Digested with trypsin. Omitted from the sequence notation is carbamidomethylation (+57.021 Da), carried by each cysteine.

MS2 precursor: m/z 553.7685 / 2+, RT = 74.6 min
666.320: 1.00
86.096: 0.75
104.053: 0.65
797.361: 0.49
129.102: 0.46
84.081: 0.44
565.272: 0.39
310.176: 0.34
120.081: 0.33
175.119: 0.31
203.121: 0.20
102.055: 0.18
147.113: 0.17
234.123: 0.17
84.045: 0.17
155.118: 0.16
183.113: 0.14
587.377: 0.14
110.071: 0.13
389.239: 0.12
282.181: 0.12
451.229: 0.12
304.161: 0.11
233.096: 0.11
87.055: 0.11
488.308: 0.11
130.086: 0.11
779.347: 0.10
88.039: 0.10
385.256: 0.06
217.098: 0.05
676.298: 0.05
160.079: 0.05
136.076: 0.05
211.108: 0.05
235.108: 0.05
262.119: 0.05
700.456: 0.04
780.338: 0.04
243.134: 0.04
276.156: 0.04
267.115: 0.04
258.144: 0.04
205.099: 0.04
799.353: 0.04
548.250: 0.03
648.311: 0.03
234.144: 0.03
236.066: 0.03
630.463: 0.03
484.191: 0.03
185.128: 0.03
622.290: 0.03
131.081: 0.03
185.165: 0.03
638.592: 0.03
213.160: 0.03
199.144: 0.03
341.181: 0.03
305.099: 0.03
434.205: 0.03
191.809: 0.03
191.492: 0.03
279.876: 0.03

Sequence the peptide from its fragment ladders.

The neutral mass of the precursor (m/z 553.7685, 2+) is 1105.522 Da.

y series, C-terminal residue first, counted from water plus a proton (19.018):
y1 175.119: +156.101 = R
y2 304.161: +129.042 = E
y3 451.229: +147.068 = F
y4 565.272: +114.043 = N
y5 666.320: +101.048 = T
y6 797.361: +131.041 = M
Step from the last y ion to MH+: 309.17 = a stretch that the mass alone does not identify

Reading from the N-terminal end, the b series starts at a proton (1.007):
b(n) 211.108: +210.101 = a stretch that the mass alone does not identify
b(n) 310.176: +99.068 = V

Partial sequence: <gap 210.101>VMTNFER.

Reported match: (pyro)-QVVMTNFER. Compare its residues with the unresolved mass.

210.101: (pyro)-QV, 210.100 by calculation
Total: 1105.523 Da calculated, 1105.522 Da from the precursor.

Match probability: 99%
Matched peaks:
175.119 → y1 +R
304.161 → y2 +E
451.229 → y3 +F
565.272 → y4 +N
666.320 → y5 +T
797.361 → y6 +M
211.108 → b2 +(pyro)-QV
310.176 → b3 +V
434.205 → y3-NH3
548.250 → y4-NH3
648.311 → y5-H2O
779.347 → y6-H2O
780.338 → y6-NH3
84.045 → a1
183.113 → a2
282.181 → a3
199.144 → internal-VV
205.099 → internal-MT-CO
233.096 → internal-MT
87.055 → immonium N
102.055 → immonium E
104.053 → immonium M
120.081 → immonium F
Probable second peptide in the scan: NFKPSVGTELVVLEK, 3+, precursor 553.98. Ions: y1 147.113, b2 262.119, y2 276.156, y3 389.239, y4 488.308, y5 587.377, y6 700.456